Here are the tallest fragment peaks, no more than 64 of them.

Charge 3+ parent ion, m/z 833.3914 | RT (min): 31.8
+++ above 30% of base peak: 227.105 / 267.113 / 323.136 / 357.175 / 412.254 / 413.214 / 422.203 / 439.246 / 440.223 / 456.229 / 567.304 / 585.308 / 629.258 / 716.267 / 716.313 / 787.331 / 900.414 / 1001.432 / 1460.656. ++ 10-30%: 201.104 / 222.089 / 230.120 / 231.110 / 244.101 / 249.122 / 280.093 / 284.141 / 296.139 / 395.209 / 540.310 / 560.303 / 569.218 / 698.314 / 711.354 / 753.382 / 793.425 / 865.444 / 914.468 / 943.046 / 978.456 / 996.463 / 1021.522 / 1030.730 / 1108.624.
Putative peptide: QQTVQPETQPMQTTLASTEDQH
Match confidence: probable, 90%
Mods: none | Elemental formula: C102H164N30O41S | Backbone bonds with an ion: 7 of 21 | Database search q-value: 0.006 | Observed mass: 2497.152 Da | Order not fixed by the main ion series: Q1-Q5, P6-T13, T18-D20, Q21-H22
What each peak is: 284.141 y2 +QH | 629.258 y5 +TED | 716.267 y6 +S | 787.331 y7 +A | 900.414 y8 +L | 1001.432 y9 +T | 585.308 b5 | 267.113 y2-NH3 | 439.246 b4-H2O | 440.223 b4-NH3 | 567.304 b5-H2O

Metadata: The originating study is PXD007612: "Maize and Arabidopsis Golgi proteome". Species in the dataset: Arabidopsis thaliana and Zea mays. Peptides were generated by digestion with trypsin. The experiment used TripleTOF 5600 as its mass spectrometer.